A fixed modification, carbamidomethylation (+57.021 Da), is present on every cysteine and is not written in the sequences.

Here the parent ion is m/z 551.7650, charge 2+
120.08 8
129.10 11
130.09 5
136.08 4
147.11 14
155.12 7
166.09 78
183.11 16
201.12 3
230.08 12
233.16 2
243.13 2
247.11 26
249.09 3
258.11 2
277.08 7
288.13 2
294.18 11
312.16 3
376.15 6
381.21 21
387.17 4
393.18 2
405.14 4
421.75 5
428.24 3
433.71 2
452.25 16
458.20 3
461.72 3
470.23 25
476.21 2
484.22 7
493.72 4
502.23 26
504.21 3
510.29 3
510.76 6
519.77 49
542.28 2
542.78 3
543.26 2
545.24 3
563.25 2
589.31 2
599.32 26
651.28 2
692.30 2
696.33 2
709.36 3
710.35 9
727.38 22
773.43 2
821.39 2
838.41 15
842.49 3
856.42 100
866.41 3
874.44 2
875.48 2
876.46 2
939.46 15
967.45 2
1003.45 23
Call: VM(ox)EQFASFK
Confidence: 0.99
Modified residues: oxidation on M2
Calculated mass: 1101.5165 Da
Precursor mass error: -0.9 ppm
Intensity explained: 72%
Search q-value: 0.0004
Order taken from the database: none
Fragment ions: imm. F (120.08); y1-18 (129.10); y1-17 (130.09); y1 (147.11); b2-64 (183.11); b2 (247.11); int M(ox)E-28 (249.09); int EQ (258.11); int M(ox)E (277.08); y2 (294.18); b3-64 (312.16); b3 (376.15); y3 (381.21); int M(ox)EQ (405.14); y4 (452.25); y8-64(2+) (470.23); a4 (476.21); y8-17(2+) (493.72); y8(2+) (502.23); b4 (504.21); prec-64(2+) (519.77); y5 (599.32); b5 (651.28); y6-18 (709.36); y6-17 (710.35); y6 (727.38); y7-18 (838.41); y7 (856.42); y8-64 (939.46); y8 (1003.45)

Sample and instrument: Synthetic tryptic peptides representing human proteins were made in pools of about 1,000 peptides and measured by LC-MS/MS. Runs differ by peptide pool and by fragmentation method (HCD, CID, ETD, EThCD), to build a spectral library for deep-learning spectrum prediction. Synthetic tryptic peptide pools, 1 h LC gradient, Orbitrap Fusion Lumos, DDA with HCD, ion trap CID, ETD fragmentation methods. Sample details: run type: standard; material: synthetic tryptic peptide pool. For these spectra the fragmentation method was HCD. Origin: chemical peptide synthesis.